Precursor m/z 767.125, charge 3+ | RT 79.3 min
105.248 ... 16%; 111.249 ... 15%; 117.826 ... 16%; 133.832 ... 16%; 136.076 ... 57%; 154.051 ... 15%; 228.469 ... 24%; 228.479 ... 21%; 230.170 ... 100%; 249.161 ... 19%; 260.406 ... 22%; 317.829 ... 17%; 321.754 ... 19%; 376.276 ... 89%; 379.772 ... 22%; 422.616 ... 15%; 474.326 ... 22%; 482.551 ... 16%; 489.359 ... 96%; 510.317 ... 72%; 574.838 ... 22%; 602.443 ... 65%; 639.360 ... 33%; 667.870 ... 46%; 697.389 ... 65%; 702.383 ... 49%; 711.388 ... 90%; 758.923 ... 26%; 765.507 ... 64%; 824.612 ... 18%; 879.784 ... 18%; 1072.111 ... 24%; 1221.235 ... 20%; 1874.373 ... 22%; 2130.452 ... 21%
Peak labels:
136.076	Y immonium
230.170	tag ion
376.276	y1
489.359	y2
510.317	b5++
574.838	b6++
602.443	y3
639.360	b7++
667.870	b8++
702.383	b9-H2O++
711.388	b9++
758.923	b10-H2O++
765.507	y4
Peptide matches: {"(tmt)-K(tmt)LGFDEEGSLYILK(tmt)": 0.99}
PTMs: a TMT 6/10/11-plex tag on the N-terminus, a TMT 6/10/11-plex tag on K1 and a TMT 6/10/11-plex tag on K14
Explained intensity: 64%
Cleavages seen: 9 of 13
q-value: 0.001
Protein: Calsequestrin-2 (CASQ2, P31235)
Residues: 105-118
Observed mass: 2298.353 Da
Residues whose order the peaks leave open: K1-D5

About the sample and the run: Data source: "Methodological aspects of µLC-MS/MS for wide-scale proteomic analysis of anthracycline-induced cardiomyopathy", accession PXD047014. The sample under study is from Oryctolagus cuniculus. Sample conditions: strain: New Zealand White; material: left ventricular myocardium; tmt channels: daunorubicin-treated and saline control, 3 animals each. Proteins were subjected to digestion with trypsin. The spectra come from Q Exactive, and fragmentation was by HCD.